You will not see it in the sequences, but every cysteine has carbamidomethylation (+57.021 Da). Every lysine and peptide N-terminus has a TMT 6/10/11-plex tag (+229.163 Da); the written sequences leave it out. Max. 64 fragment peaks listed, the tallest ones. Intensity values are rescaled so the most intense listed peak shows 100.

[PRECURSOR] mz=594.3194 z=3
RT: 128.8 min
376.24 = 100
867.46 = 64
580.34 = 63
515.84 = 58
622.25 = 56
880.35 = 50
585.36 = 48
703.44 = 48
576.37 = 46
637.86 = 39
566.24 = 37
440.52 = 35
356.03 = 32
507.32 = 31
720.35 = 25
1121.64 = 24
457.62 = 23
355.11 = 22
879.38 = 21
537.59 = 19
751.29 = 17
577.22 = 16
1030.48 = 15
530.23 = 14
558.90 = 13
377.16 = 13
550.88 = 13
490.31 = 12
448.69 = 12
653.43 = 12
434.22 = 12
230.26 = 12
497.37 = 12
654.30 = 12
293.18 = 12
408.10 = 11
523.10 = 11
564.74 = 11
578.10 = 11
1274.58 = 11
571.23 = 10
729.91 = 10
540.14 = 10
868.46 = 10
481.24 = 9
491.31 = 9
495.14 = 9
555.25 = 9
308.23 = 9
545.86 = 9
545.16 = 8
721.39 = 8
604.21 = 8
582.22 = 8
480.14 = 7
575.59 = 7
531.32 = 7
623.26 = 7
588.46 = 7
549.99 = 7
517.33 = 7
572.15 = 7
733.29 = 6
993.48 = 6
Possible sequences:
#1 VLFMFYEDMK [very strong, 99%]
Calculated mass: 1779.9345 Da
Mass error: +1.0 ppm
Backbone bonds with an ion: 6 of 9
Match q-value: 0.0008
Protein match: Sulfotransferase 1E1 (Sult1e1, P49891)
Position in protein: 188-197
Species: Mus musculus
Neutral mass: 1779.936 Da
Fragment assignments:
m/z 376.24: y1
m/z 507.32: y2
m/z 622.25: y3
m/z 751.29: y4
m/z 457.62: y5++
m/z 720.35: b4
m/z 867.46: b5
m/z 434.22: b5++
m/z 1030.48: b6
m/z 515.84: b6++
m/z 580.34: b7++
m/z 1274.58: b8
m/z 637.86: b8++
m/z 703.44: b9++
m/z 490.31: y2-NH3
m/z 604.21: y3-H2O
m/z 733.29: y4-H2O
m/z 448.69: y5-H2O++
m/z 571.23: b7-H2O++ or b3-H2O
m/z 377.16: y1 isotope
m/z 623.26: y3 isotope
m/z 721.39: b4 isotope
m/z 868.46: b5 isotope

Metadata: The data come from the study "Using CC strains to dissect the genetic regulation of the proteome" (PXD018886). Organism: Mus musculus. Conditions of this sample: material: liver; strain: Collaborative Cross inbred strains (mixed); mixed: 10 Collaborative Cross mice of both sexes plus pooled reference channel. Enzyme: trypsin. Acquisition: CID on Orbitrap Fusion Lumos. Fragment tolerance: 0.5 m/z.